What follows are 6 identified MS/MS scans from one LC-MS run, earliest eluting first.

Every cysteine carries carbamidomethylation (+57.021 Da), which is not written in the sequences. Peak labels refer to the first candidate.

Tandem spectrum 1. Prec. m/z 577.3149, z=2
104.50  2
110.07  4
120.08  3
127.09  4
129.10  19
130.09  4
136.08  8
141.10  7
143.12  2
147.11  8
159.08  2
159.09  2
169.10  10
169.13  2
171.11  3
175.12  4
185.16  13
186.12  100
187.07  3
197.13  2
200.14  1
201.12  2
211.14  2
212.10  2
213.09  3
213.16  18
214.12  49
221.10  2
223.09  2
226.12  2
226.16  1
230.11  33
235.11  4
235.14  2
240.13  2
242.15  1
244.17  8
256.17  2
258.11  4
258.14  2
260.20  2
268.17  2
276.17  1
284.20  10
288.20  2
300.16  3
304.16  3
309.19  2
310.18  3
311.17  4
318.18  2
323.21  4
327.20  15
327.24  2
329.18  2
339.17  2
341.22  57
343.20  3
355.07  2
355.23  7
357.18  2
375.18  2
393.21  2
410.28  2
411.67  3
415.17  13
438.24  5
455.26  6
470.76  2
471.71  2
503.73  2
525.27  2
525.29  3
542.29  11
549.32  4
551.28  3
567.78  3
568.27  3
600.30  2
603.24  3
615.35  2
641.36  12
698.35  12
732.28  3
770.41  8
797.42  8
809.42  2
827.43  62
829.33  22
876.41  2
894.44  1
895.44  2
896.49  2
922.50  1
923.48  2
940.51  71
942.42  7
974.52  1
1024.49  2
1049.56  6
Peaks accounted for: 147.11 = y1, 244.17 = y2, 341.22 = y3, 455.26 = y4, 542.29 = y5, 641.36 = y6, 770.41 = y7, 827.43 = y8, 940.51 = y9, 470.76 = y9++, 214.12 = b2, 327.20 = b3, 129.10 = y1-H2O, 130.09 = y1-NH3, 226.16 = y2-H2O, 323.21 = y3-H2O, 438.24 = y4-NH3, 525.27 = y5-NH3, 809.42 = y8-H2O, 922.50 = y9-H2O, 923.48 = y9-NH3, 309.19 = b3-H2O, 310.18 = b3-NH3, 186.12 = a2, 143.12 = LG-CO internal, 159.08 = GE-CO internal, 171.11 = LG internal, 185.16 = VL-CO internal, 187.07 = GE internal, 212.10 = NP internal, 213.16 = VL internal, 300.16 = LGE internal
Rank 1: NVLGEVSNPPK
ID confidence: secure

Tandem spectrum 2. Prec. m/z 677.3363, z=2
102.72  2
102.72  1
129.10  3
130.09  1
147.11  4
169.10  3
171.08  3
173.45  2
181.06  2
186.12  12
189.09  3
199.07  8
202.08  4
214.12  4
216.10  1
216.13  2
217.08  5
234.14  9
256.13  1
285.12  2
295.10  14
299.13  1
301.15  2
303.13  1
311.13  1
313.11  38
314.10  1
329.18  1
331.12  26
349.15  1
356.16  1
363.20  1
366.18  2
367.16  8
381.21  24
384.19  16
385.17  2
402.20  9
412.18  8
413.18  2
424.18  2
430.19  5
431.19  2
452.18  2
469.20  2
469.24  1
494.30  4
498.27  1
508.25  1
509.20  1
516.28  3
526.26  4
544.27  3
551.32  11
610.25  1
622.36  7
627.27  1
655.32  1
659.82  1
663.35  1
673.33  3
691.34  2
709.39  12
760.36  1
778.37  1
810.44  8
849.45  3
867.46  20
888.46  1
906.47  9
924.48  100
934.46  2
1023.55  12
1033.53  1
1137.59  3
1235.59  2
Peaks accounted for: 147.11 = y1, 234.14 = y2, 381.21 = y3, 494.30 = y4, 551.32 = y5, 622.36 = y6, 709.39 = y7, 810.44 = y8, 867.46 = y9, 924.48 = y10, 1023.55 = y11, 1137.59 = y12, 217.08 = b2, 331.12 = b3, 430.19 = b4, 129.10 = y1-H2O, 130.09 = y1-NH3, 216.13 = y2-H2O, 363.20 = y3-H2O, 849.45 = y9-H2O, 906.47 = y10-H2O, 199.07 = b2-H2O, 313.11 = b3-H2O, 314.10 = b3-NH3, 412.18 = b4-H2O, 469.20 = b5-H2O, 627.27 = b7-H2O, 189.09 = a2, 303.13 = a3, 402.20 = a4, 186.12 = NV-CO internal, 202.08 = SN internal, 214.12 = NV internal, 216.10 = GGT internal, 301.15 = SNV internal, 329.18 = SAGI internal
Rank 1: ESNVGGTSAGIFSK
ID confidence: secure

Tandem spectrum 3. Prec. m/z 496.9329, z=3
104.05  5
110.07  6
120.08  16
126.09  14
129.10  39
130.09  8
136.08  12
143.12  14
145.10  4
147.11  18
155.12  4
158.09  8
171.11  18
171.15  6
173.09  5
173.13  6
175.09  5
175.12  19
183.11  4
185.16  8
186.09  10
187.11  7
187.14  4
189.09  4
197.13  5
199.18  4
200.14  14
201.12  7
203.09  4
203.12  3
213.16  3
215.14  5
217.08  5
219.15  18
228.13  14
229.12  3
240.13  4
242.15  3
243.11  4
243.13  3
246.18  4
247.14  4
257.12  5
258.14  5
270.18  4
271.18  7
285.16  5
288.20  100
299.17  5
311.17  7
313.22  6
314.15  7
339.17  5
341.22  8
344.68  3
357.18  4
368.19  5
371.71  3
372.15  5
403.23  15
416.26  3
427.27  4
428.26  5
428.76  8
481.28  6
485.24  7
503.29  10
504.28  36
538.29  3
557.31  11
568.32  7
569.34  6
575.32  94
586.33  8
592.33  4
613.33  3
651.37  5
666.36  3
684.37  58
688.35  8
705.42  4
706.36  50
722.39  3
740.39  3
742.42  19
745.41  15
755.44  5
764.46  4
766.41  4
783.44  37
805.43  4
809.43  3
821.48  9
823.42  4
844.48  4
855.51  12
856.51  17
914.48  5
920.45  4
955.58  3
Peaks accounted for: 175.12 = y1, 288.20 = y2, 403.23 = y3, 504.28 = y4, 575.32 = y5, 706.36 = y6, 805.43 = y7, 920.45 = y8, 200.14 = b2, 313.22 = b3, 427.27 = b4, 569.34 = b6, 684.37 = b7, 783.44 = b8, 914.48 = b9, 158.09 = y1-NH3, 271.18 = y2-NH3, 557.31 = y5-H2O, 688.35 = y6-H2O, 344.68 = y6-H2O++, 183.11 = b2-NH3, 481.28 = b5-NH3, 666.36 = b7-H2O, 766.41 = b8-NH3, 755.44 = a8, 145.10 = AT-CO internal, 173.09 = AT internal, 175.09 = MA-CO internal, 186.09 = NA internal, 189.09 = TD-CO internal, 201.12 = DL-CO internal, 203.09 = MA internal, 217.08 = TD internal, 228.13 = LN internal, 229.12 = DL internal, 257.12 = NAA internal, 299.17 = LNA internal, 357.18 = AADV internal, 372.15 = NAAD internal, 104.05 = Imm-M
Rank 1: AKLNAADVMATDLR
ID confidence: secure

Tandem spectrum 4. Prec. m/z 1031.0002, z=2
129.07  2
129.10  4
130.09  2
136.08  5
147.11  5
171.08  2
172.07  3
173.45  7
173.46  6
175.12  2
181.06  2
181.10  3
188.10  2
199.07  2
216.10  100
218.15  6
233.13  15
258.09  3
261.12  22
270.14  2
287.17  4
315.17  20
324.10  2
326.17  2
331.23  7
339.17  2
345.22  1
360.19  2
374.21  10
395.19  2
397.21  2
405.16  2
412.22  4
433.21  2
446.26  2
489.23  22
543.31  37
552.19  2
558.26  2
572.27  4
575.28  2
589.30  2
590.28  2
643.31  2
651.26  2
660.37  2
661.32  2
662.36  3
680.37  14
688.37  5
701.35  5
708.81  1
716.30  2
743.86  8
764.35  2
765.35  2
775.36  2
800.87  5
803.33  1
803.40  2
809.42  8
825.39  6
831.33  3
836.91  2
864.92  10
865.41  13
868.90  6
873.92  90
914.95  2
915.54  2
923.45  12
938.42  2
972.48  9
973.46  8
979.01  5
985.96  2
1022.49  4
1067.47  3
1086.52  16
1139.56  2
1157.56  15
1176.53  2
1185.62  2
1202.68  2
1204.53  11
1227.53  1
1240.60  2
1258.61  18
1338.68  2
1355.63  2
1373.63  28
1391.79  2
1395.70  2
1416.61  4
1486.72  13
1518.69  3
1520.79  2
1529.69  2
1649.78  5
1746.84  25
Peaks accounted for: 147.11 = y1, 218.15 = y2, 331.23 = y3, 446.26 = y4, 543.31 = y5, 680.37 = y6, 809.42 = y7, 972.48 = y8, 1086.52 = y9, 1157.56 = y10, 1258.61 = y11, 1373.63 = y12, 1486.72 = y13, 743.86 = y13++, 1649.78 = y14, 825.39 = y14++, 1746.84 = y15, 873.92 = y15++, 923.45 = y16++, 216.10 = b2, 315.17 = b3, 412.22 = b4, 575.28 = b5, 688.37 = b6, 803.40 = b7, 1518.69 = b13, 129.10 = y1-H2O, 130.09 = y1-NH3, 662.36 = y6-H2O, 1139.56 = y10-H2O, 1240.60 = y11-H2O, 1355.63 = y12-H2O, 864.92 = y15-H2O++, 865.41 = y15-NH3++, 914.95 = y16-NH3++, 199.07 = b2-NH3, 395.19 = b4-NH3, 558.26 = b5-NH3, 188.10 = a2, 287.17 = a3, 660.37 = a6, 1022.49 = parent-NH3++, 233.13 = PY-CO internal, 261.12 = PY internal, 326.17 = PDL internal, 360.19 = VPY internal, 374.21 = PYL internal, 397.21 = PDLA internal, 489.23 = PYLD internal, 590.28 = PYLDT internal, 661.32 = PYLDTA internal, 136.08 = Imm-Y
Rank 1: TNVPYLDTANYEHPDLAK
ID confidence: secure

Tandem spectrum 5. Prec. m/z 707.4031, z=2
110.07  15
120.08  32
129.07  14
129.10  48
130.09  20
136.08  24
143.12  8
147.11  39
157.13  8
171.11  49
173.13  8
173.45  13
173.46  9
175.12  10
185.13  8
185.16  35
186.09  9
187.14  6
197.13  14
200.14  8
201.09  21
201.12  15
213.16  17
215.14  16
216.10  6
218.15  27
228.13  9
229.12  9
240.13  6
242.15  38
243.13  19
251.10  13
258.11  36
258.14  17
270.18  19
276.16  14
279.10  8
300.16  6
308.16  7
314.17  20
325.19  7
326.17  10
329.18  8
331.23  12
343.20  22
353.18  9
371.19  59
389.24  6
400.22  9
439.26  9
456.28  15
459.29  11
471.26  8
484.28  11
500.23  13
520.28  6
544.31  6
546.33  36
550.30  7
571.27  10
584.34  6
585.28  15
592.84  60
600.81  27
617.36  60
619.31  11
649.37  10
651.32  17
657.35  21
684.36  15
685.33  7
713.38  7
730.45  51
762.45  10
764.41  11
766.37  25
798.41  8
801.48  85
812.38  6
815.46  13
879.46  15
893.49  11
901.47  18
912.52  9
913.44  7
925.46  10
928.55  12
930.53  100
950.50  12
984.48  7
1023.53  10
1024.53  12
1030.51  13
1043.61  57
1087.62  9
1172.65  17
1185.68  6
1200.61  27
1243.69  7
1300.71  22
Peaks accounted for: 147.11 = y1, 218.15 = y2, 331.23 = y3, 459.29 = y4, 546.33 = y5, 617.36 = y6, 730.45 = y7, 801.48 = y8, 930.53 = y9, 1043.61 = y10, 1172.65 = y11, 1243.69 = y12, 1300.71 = y13, 171.11 = b2, 242.15 = b3, 371.19 = b4, 484.28 = b5, 684.36 = b7, 129.10 = y1-H2O, 130.09 = y1-NH3, 200.14 = y2-H2O, 201.12 = y2-NH3, 912.52 = y9-H2O, 353.18 = b4-H2O, 143.12 = a2, 343.20 = a4, 456.28 = a5, 129.07 = GA internal, 157.13 = AL-CO internal, 185.13 = AL internal, 201.09 = AE internal, 215.14 = EL-CO internal, 216.10 = SQ internal, 243.13 = EL internal, 258.11 = GAE internal, 314.17 = AEL internal, 329.18 = SQI internal, 400.22 = LASQ internal
Rank 1: IGAELEALASQIAK
ID confidence: secure
Looks chimeric with: VLGLEHIMMIEK/2 at m/z 706.89, with 213.16 = b2, 270.18 = b3, 276.16 = y2, 389.24 = y3, 520.28 = y4, 649.37 = b6, 651.32 = y5, 762.45 = b7, 764.41 = y6, 893.49 = b8, 901.47 = y7, 1024.53 = b9, 1030.51 = y8, 1200.61 = y10

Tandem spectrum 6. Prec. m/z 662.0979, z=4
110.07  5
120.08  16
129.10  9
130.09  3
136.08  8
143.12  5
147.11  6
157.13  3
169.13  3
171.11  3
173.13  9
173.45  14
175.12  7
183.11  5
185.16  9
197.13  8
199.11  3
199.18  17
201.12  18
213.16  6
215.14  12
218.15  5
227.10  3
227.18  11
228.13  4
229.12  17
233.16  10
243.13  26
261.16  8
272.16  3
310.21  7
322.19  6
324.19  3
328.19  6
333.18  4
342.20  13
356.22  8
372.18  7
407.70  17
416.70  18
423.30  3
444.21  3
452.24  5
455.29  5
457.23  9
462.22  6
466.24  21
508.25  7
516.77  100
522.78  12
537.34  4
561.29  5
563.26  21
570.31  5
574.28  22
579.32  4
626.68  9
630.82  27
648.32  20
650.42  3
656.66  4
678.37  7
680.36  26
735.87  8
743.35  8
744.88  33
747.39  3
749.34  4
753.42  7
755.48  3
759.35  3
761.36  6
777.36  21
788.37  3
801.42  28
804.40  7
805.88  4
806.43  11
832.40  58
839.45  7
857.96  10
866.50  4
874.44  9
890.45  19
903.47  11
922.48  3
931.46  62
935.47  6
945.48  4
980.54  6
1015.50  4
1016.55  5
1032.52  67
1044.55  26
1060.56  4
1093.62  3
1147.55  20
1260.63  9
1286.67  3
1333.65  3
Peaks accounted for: 175.12 = y1, 322.19 = y2, 678.37 = y5, 806.43 = y6, 935.47 = y7, 1032.52 = y8, 516.77 = y8++, 1147.55 = y9, 574.28 = y9++, 1260.63 = y10, 630.82 = y10++, 680.36 = y11++, 744.88 = y12++, 801.42 = y13++, 857.96 = y14++, 563.26 = b5, 761.36 = b7, 832.40 = b8, 416.70 = b8++, 931.46 = b9, 466.24 = b9++, 1044.55 = b10, 522.78 = b10++, 579.32 = b11++, 1286.67 = b12, 1015.50 = y8-NH3, 508.25 = y8-NH3++, 735.87 = y12-H2O++, 743.35 = b7-H2O, 372.18 = b7-H2O++, 407.70 = b8-H2O++, 457.23 = b9-H2O++, 570.31 = b11-H2O++, 804.40 = a8, 903.47 = a9, 1016.55 = a10, 143.12 = AV-CO internal, 171.11 = AV internal, 185.16 = VL-CO internal, 199.11 = PT internal, 199.18 = LL-CO internal, 201.12 = EV-CO internal, 213.16 = VL internal, 215.14 = LE-CO internal, 227.10 = PE internal, 227.18 = LL internal, 229.12 = EV internal, 243.13 = LE internal, 272.16 = TAV internal, 324.19 = LEV-H2O internal, 328.19 = VLD internal, 342.20 = LEV internal, 356.22 = LLE internal, 455.29 = VLLE internal, 120.08 = Imm-F
Rank 1: SFRGDPTAVLLEVLDPEQNNKFR
ID confidence: secure

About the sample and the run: The study covers Sulfurospirillum multivorans and Sulfurospirillum cavolei NBRC 109482. The sample: material: cells; extract: crude extract, short SDS gel cleanup. Cleavage enzyme: trypsin. The mass spectrometer used was Orbitrap Fusion, with HCD as the fragmentation method.